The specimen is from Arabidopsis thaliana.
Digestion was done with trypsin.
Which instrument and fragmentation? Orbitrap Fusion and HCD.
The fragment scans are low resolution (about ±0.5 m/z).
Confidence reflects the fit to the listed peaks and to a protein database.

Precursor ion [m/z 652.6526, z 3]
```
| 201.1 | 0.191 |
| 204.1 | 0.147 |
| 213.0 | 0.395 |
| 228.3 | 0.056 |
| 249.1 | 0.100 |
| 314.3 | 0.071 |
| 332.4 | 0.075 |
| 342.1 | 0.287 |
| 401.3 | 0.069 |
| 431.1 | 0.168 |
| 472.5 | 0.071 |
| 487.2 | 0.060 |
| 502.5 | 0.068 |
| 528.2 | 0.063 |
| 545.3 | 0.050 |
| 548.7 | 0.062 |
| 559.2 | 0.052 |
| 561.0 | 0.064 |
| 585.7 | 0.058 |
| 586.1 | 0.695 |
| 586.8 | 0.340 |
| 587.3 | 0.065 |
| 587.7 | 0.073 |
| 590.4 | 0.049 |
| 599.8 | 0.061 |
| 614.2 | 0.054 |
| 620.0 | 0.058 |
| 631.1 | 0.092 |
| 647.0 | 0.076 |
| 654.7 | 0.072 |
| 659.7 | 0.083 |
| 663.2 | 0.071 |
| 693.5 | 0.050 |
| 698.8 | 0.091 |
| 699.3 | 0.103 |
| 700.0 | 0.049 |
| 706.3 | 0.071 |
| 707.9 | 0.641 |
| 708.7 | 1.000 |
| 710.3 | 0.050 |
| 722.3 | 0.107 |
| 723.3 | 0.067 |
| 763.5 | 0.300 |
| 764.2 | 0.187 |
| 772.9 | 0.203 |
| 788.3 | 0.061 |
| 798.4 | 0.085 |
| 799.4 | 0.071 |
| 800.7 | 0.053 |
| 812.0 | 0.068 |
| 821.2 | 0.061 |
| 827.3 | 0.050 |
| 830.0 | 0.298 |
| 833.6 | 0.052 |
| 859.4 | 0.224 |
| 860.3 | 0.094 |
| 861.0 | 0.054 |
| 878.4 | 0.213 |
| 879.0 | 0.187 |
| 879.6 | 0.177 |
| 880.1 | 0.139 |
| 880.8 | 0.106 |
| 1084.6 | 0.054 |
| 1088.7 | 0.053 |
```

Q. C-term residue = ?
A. It is lysine (K).

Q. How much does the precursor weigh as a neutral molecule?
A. 1954.936 Da, found by subtracting 1.00728 from the m/z and multiplying the difference by 3.

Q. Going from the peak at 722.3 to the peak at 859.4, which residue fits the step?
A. Taking the difference yields 137.1, in agreement with histidine (H), residue mass 137.1.

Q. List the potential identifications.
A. VTPDEPGSSQVHYGAVQGK (very high, 99%)

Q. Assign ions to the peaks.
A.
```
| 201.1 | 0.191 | b2
| 204.1 | 0.147 | y2
| 213.0 | 0.395 | ?
| 228.3 | 0.056 | ?
| 249.1 | 0.100 | ?
| 314.3 | 0.071 | ?
| 332.4 | 0.075 | ?
| 342.1 | 0.287 | ?
| 401.3 | 0.069 | ?
| 431.1 | 0.168 | y4
| 472.5 | 0.071 | ?
| 487.2 | 0.060 | ?
| 502.5 | 0.068 | ?
| 528.2 | 0.063 | ?
| 545.3 | 0.050 | ?
| 548.7 | 0.062 | ?
| 559.2 | 0.052 | y6
| 561.0 | 0.064 | ?
| 585.7 | 0.058 | ?
| 586.1 | 0.695 | y17^3+
| 586.8 | 0.340 | ?
| 587.3 | 0.065 | ?
| 587.7 | 0.073 | ?
| 590.4 | 0.049 | ?
| 599.8 | 0.061 | ?
| 614.2 | 0.054 | ?
| 620.0 | 0.058 | ?
| 631.1 | 0.092 | y12^2+
| 647.0 | 0.076 | ?
| 654.7 | 0.072 | ?
| 659.7 | 0.083 | y13^2+
| 663.2 | 0.071 | ?
| 693.5 | 0.050 | ?
| 698.8 | 0.091 | y14-H2O^2+
| 699.3 | 0.103 | ?
| 700.0 | 0.049 | ?
| 706.3 | 0.071 | ?
| 707.9 | 0.641 | y14^2+
| 708.7 | 1.000 | ?
| 710.3 | 0.050 | ?
| 722.3 | 0.107 | y7
| 723.3 | 0.067 | ?
| 763.5 | 0.300 | b15^2+ or y15-H2O^2+
| 764.2 | 0.187 | ?
| 772.9 | 0.203 | y15^2+
| 788.3 | 0.061 | ?
| 798.4 | 0.085 | ?
| 799.4 | 0.071 | ?
| 800.7 | 0.053 | ?
| 812.0 | 0.068 | ?
| 821.2 | 0.061 | ?
| 827.3 | 0.050 | ?
| 830.0 | 0.298 | y16^2+
| 833.6 | 0.052 | ?
| 859.4 | 0.224 | y8
| 860.3 | 0.094 | y8 M+1
| 861.0 | 0.054 | ?
| 878.4 | 0.213 | y17^2+
| 879.0 | 0.187 | ?
| 879.6 | 0.177 | ?
| 880.1 | 0.139 | ?
| 880.8 | 0.106 | ?
| 1084.6 | 0.054 | ?
| 1088.7 | 0.053 | ?
```